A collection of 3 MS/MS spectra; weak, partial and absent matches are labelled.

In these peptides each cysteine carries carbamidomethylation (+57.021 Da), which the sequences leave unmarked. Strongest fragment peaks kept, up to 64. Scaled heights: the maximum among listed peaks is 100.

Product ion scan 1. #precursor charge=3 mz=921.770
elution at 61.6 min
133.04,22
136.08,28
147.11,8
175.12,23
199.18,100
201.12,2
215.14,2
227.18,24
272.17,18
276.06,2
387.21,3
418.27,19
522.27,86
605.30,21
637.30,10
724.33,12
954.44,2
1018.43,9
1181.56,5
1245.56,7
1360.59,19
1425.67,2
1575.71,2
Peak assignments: {"y1 +R": 175.12, "y2 +P": 272.17, "y4 +SY": 522.27, "y5 +N[Deamidated]": 637.30, "y6 +S": 724.33, "y8 +FM[Oxidation]": 1018.43, "y10 +NI": 1245.56, "y11 +N[Deamidated]": 1360.59, "y13 +SK": 1575.71, "b2 +II": 227.18, "b3 +C": 387.21, "y8-CH4SO": 954.44, "y10-CH4SO": 1181.56, "a2": 199.18, "TV internal": 201.12, "IT internal": 215.14, "CD internal": 276.06, "imm C(cam)": 133.04, "imm Y": 136.08}
Call: IICDNTGITTVSKN[Deamidated]NIFM[Oxidation]SN[Deamidated]SYPR, leaning, 80% / IICDNTGITTVSKNN[Deamidated]IFM[Oxidation]SN[Deamidated]SYPR, doubtful, 5%
Source protein: Myeloperoxidase (MPO, P05164); Neutral mass: 2762.288 Da

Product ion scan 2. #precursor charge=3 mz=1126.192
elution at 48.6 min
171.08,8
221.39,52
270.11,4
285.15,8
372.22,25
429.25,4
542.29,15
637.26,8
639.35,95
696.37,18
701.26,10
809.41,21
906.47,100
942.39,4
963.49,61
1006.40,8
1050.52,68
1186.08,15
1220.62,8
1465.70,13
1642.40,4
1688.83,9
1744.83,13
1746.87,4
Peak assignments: {"y4": 372.22, "y5 +G": 429.25, "y6 +P[Oxidation]": 542.29, "y7 +P": 639.35, "y8 +G": 696.37, "y9 +P[Oxidation]": 809.41, "y10 +P": 906.47, "y11 +G": 963.49, "y12 +S": 1050.52, "y14 +GI": 1220.62, "y20": 1744.83, "y27(2+)": 1186.08, "b8": 701.26, "b11 +TGF": 1006.40, "b8-CH4SO": 637.26, "b11-CH4SO": 942.39, "P[Oxidation]G internal": 171.08}
Call: GDGGPP[Oxidation]GM[Oxidation]TGFP[Oxidation]GAAGRTGP[Oxidation]P[Oxidation]GPSGISGPP[Oxidation]GPP[Oxidation]GPAGK, doubtful, 25% / GDGGP[Oxidation]P[Oxidation]GMTGFP[Oxidation]GAAGRTGP[Oxidation]P[Oxidation]GPSGISGPP[Oxidation]GPP[Oxidation]GPAGK, doubtful, 10%
Neutral mass: 3375.554 Da

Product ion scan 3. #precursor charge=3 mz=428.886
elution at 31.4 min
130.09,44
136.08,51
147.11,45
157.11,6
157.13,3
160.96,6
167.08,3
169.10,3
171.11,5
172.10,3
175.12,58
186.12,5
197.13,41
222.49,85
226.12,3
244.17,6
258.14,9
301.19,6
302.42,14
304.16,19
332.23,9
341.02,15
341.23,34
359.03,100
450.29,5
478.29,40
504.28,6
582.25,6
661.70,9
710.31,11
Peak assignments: {"y1 +R": 175.12, "y2 +Q[Deamidated]": 304.16, "y4 +YN[Deamidated]": 582.25, "y5 +Q": 710.31, "b3 +AIR": 341.23, "b4 +H": 478.29, "y1-H2O": 157.11, "a2": 157.13, "a4": 450.29, "imm Y": 136.08}
Call: AIRHPQYN[Deamidated]Q[Deamidated]R, fairly confident, 95%
Monoisotopic mass: 1283.6371 Da; Cleavages seen: 6 of 9; Source protein: Cathepsin G (CTSG, P08311); Neutral mass: 1283.636 Da; Order not fixed by the main ion series: A1-R3, Y7-N8

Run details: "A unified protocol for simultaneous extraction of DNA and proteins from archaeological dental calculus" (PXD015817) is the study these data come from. The sample was sourced from Homo sapiens. The study tests a unified protocol that extracts DNA and proteins together from archaeological dental calculus, against standard DNA-only and protein-only (FASP) protocols. Calculus from several individuals of differing age and preservation was extracted with both protein protocols at two starting weights (2 mg and 10 mg) and analysed by LC-MS/MS. Calculus UV irradiated, milled and subsampled; proteins extracted with the unified DNA/protein protocol or modified FASP from 2 or 10 mg; tryptic digests run by nanoLC-MS/MS on a Q Exactive HF with an ACQUITY UPLC M-Class system. Peptides were produced with trypsin as the protease.